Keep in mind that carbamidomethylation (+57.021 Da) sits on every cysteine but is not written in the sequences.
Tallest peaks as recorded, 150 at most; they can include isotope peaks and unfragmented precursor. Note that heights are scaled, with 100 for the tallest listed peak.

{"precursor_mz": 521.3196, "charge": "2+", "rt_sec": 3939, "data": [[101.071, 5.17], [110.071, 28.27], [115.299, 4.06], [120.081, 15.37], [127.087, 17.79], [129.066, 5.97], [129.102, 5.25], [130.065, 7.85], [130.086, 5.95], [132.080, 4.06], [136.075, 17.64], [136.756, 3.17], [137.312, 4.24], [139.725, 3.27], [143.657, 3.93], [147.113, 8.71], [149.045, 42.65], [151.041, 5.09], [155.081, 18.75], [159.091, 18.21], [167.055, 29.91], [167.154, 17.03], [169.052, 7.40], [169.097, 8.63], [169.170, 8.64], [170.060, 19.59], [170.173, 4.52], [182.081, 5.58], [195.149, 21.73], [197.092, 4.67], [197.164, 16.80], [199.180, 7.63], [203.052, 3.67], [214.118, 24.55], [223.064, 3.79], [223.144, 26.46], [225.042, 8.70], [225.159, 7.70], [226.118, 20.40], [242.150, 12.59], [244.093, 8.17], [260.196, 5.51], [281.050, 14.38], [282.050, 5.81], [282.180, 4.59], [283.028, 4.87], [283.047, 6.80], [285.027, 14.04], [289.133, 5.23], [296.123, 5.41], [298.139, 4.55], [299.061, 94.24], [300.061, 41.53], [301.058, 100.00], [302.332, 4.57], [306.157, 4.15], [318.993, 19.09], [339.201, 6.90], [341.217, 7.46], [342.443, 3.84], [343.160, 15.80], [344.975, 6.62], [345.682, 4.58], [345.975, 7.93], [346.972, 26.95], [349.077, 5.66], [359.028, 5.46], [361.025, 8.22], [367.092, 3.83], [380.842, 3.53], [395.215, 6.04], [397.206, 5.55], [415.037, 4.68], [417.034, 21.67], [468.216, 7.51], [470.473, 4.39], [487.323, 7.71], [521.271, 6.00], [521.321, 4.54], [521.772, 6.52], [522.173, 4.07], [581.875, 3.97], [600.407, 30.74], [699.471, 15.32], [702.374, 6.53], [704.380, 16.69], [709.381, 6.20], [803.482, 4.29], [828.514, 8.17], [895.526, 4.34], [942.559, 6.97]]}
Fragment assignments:
147.11: y1 +K
260.20: y2 +L
487.32: y4 +QV
600.41: y5 +L
699.47: y6 +V
828.51: y7 +E
942.56: y8 +N
214.12: b2 +VN
343.16: b3 +E
895.53: b8
129.10: y1-H2O
130.09: y1-NH3
197.09: b2-NH3
521.32: parent++
101.07: Imm-Q
Suggested sequence: VNEVLQVLK (90%)
Modifications: none; Chemical formula: C47H84N12O14; Calculated mass: 1040.6230 Da; Precursor mass error: +1.6 ppm; Intensity explained: 14%; Cleavages seen: 7 of 8; Species: Brugia malayi; Observed mass: 1040.625 Da; Order taken from the database: Q6-V7

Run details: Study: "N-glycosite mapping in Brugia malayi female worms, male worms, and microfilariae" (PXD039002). In terms of species, the sample is from Brugia malayi. The study maps N-linked glycosylation sites across the proteome of the filarial parasite Brugia malayi at three host stages: adult female worms, adult male worms and microfilariae. Tryptic peptides were deglycosylated with PNGase F in 18O water, either without enrichment (total) or after Fbs1-GYR enrichment of N-glycopeptides. Each stage sample was a pooled lysate analysed in technical triplicate. Experimental condition: material: whole worms; time: adult female; treatment: PNGase F deglycosylation in 18O water; extract: total tryptic peptides (no enrichment). Proteins were cut into peptides with trypsin. Spectra were recorded on Q Exactive using HCD fragmentation.